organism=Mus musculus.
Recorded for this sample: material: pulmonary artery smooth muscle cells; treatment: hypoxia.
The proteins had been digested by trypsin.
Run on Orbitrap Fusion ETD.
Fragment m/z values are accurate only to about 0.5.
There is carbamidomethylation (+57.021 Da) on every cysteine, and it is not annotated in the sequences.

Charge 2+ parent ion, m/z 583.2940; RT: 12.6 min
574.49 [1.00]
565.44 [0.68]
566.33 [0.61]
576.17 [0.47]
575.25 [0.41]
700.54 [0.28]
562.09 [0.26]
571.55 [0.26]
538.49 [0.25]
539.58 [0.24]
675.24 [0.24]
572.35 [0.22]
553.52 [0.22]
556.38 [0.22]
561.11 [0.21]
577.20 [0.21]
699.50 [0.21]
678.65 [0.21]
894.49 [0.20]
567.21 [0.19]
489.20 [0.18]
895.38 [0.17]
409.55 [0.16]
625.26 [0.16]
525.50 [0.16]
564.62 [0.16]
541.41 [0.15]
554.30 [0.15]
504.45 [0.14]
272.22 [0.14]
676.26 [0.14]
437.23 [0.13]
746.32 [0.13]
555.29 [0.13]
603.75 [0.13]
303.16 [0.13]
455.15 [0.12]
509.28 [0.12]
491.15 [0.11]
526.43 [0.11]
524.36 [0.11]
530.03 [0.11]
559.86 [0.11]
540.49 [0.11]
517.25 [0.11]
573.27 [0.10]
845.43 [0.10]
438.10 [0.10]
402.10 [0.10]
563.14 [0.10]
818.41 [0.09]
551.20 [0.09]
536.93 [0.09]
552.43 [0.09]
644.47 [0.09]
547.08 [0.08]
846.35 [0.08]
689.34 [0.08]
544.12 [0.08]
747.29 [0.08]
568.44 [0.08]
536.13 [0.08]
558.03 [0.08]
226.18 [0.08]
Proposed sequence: SASSSAVSSVGAR, confident, 99%
Mods: none | Precursor error: -0.0 ppm | Cleavages seen: 5 of 12 | From protein: Polycystin-2 (Pkd2, O35245) | Location: 123-135 | Stretches of unproven order: S1-S5, S9-V10, G11-R13
Interpreted peaks: 303.16 is y3, 402.10 is y4 or b5-H2O, 489.20 is y5, 491.15 is b6, 574.49 is p-H2O++, 576.17 is y6, 577.20 is y6 isotope, 675.24 is y7, 676.26 is y7 isotope, 746.32 is y8